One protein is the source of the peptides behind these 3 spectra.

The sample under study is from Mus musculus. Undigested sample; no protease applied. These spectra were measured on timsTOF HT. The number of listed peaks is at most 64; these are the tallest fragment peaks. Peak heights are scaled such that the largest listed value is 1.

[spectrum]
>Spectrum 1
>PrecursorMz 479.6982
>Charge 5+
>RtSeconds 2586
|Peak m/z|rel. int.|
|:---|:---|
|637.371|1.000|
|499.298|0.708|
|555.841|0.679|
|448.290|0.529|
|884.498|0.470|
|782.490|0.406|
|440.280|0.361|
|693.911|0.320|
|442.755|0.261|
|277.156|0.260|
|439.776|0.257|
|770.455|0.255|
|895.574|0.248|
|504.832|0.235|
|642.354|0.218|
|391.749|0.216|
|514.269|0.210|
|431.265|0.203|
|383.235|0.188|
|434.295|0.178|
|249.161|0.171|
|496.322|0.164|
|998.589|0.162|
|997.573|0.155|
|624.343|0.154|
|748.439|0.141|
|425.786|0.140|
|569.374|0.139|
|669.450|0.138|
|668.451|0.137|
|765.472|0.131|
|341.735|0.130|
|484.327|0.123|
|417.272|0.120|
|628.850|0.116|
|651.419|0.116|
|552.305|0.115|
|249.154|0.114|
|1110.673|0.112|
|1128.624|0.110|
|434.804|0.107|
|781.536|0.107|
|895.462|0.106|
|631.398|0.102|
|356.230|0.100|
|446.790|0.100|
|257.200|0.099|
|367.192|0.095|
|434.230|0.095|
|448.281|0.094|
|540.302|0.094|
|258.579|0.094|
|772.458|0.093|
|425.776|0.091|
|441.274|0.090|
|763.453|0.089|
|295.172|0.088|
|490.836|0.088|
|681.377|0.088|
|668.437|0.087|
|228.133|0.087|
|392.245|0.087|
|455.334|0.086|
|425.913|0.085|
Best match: KVKVNVNLLIYLLNKKFYGK
Confidence: secure, 99%
Labelled peaks:
y10++: 637.371
y8++: 499.298
y9++: 555.841
b8++: 448.290
y7+: 884.498
b7+: 782.490
y11++: 693.911
y7++: 442.755
int IY: 277.156
b8-NH3++: 439.776
y6+: 770.455
b8+: 895.574
b9++: 504.832
y5+: 642.354
b7++: 391.749
y4+: 514.269
b7-NH3++: 383.235
int IY-CO: 249.161
b9-NH3++: 496.322
y8+: 997.573
b5+: 569.374
b6+: 668.451
b7-NH3+: 765.472
int LNKK: 484.327
y10-NH3++: 628.850
b6-NH3+: 651.419
y9+: 1110.673
int LNK: 356.230
int KK: 257.200
y3+: 367.192
int NL: 228.133
b4+: 455.334

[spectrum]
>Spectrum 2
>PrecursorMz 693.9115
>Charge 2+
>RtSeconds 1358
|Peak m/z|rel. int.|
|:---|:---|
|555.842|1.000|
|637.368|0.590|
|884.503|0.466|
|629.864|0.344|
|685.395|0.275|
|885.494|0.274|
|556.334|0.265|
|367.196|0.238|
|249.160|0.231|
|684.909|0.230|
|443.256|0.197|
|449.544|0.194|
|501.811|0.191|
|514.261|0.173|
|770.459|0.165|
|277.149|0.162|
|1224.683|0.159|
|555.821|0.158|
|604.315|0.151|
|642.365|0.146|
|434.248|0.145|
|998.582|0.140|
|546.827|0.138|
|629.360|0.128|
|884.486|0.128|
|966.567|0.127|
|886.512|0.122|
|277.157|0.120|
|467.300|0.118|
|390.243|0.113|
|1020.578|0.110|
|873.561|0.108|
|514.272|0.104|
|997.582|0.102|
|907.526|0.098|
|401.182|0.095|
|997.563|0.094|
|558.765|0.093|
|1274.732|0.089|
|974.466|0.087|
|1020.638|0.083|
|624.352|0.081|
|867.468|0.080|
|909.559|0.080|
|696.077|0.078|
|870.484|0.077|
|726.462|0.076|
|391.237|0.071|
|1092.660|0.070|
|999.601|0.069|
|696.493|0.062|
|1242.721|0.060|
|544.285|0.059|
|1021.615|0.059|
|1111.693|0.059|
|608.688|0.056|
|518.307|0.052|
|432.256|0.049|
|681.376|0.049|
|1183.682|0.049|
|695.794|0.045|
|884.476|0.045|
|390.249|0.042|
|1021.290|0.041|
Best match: IYLLNKKFYGK
Confidence: secure, 99%
Labelled peaks:
y9++: 555.842
y10++: 637.368
y7+: 884.503
prec-NH3++: 685.395
y3+: 367.196
a2+: 249.160
prec-H2O++: 684.909
b8-H2O++: 501.811
y4+: 514.261
y6+: 770.459
y5+: 642.365
y7-NH3++: 434.248
b2+: 277.157
b3+: 390.243
b7+: 873.561
y8+: 997.582
b8+: 1020.638
y7-NH3+: 867.468
b9+: 1183.682

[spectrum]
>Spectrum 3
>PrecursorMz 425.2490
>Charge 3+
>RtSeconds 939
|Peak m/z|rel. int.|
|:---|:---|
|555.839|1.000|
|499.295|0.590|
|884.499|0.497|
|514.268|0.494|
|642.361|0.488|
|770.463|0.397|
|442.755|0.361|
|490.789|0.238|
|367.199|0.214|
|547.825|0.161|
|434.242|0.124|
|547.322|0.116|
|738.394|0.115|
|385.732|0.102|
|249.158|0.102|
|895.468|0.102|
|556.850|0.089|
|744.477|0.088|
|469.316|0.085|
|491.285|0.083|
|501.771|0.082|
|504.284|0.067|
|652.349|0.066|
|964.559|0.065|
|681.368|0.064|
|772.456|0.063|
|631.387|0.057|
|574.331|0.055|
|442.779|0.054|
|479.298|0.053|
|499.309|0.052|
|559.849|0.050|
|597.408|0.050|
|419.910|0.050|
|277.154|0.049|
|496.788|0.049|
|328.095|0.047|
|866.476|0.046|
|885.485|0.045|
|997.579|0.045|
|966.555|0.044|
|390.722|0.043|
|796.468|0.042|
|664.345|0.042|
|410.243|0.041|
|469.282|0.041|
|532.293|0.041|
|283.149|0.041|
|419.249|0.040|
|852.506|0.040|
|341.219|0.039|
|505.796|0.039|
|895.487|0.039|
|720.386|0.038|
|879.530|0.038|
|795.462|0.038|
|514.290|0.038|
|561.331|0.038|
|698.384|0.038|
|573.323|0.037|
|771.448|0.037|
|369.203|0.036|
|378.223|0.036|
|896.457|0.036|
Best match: YLLNKKFYGK
Confidence: secure, 99%
Labelled peaks:
y9++: 555.839
y8++: 499.295
y7+: 884.499
y4+: 514.268
y5+: 642.361
y6+: 770.463
y7++: 442.755
y8-NH3++: 490.789
y3+: 367.199
y7-NH3++: 434.242
y9-NH3++: 547.322
y6++: 385.732
a2+: 249.158
int LLNK: 469.316
b4+: 504.284
b2+: 277.154
y8+: 997.579
prec-H2O+++: 419.249
int LLN: 341.219

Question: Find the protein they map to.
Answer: Ras GTPase-activating-like protein IQGAP2 (Iqgap2, Q3UQ44).